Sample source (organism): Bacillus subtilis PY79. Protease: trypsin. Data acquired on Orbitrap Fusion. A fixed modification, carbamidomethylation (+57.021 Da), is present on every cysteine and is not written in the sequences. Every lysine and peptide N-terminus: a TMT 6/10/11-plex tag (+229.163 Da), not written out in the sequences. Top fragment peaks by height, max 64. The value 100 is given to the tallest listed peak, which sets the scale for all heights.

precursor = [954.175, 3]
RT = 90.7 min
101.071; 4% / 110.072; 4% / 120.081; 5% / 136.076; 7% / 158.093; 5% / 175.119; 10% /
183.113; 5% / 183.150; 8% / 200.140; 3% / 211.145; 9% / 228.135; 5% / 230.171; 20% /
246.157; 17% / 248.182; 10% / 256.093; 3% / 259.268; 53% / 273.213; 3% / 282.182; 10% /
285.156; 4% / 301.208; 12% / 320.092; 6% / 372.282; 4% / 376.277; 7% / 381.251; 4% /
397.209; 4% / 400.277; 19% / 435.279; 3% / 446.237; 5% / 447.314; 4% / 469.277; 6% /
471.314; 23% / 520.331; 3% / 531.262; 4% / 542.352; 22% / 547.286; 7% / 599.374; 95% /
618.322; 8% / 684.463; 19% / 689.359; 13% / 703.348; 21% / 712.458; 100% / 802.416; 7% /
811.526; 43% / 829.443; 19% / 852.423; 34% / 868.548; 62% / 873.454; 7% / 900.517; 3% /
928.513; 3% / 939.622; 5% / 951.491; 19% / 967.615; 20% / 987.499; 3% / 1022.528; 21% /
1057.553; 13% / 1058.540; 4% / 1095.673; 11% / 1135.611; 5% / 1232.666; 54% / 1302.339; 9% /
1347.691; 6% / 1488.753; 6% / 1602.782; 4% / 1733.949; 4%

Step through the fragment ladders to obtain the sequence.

The precursor sits at m/z 954.175 with charge 3+, so the neutral mass is 2859.503 Da.

In the y series, reading runs from the C-terminus and begins at water plus a proton (19.018):
y1 175.119: +156.101 = R
y2 246.157: +71.038 = A
y4 446.237: +200.080 = maybe A + E; order not shown
y5 547.286: +101.049 = T
y6 618.322: +71.036 = A
y7 689.359: +71.037 = A
y8 852.423: +163.064 = Y
y9 951.491: +99.068 = V
y10 1022.528: +71.037 = A
y11 1135.611: +113.083 = L/I
y12 1232.666: +97.055 = P
y13 1347.691: +115.025 = D
The whole peptide (MH+) lies 1512.82 above the last y ion, matching a gap, left open

b ions, from the N-terminus, starting at a proton (1.007):
b1 301.208: +300.201 = A with the terminal +229.16
b2 400.277: +99.069 = V
b3 471.314: +71.037 = A
b4 542.352: +71.038 = A
b5 599.374: +57.022 = G
b6 712.458: +113.084 = L/I
b7 811.526: +99.068 = V
b8 868.548: +57.022 = G
b9 967.615: +99.067 = V
b10 1095.673: +128.058 = Q

The complement of y 1347.691 lies 418.15 from b 1095.673: a gap, left open

Putting the steps together: AVAAGLVGVQ<418.15>DPLAVYAAT<200.080>AR. This is not a full sequence. L is written for L/I.

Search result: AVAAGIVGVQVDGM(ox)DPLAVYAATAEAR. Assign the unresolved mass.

418.15 = VDGM(ox) (calculated 418.152)
200.080 = AE (calculated 200.080)
Total: 2859.500 Da calculated, 2859.503 Da from the precursor.

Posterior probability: 99%
Annotated peaks:
mz,ion
101.071,Imm-Q
136.076,Imm-Y
158.093,y1-NH3+
175.119,y1+
183.150,int(PL-CO)
200.140,int(VQ-CO)
211.145,int(PL)
228.135,int(VQ)
230.171,cleaved tag
246.157,y2+
273.213,a1+
282.182,int(PLA)
285.156,int(GVQ)
301.208,b1+
320.092,int(DGM(ox))
372.282,a2+
381.251,int(PLAV)
397.209,int(DPLA)
400.277,b2+
446.237,y4+
471.314,b3+
542.352,b4+
547.286,y5+
599.374,b5+
618.322,y6+
684.463,a6+
689.359,y7+
712.458,b6+
811.526,b7+
852.423,y8+
868.548,b8+
939.622,a9+
951.491,y9+
967.615,b9+
1022.528,y10+
1095.673,b10+
1135.611,y11+
1232.666,y12+
1347.691,y13+
1602.782,y16-CH4SO+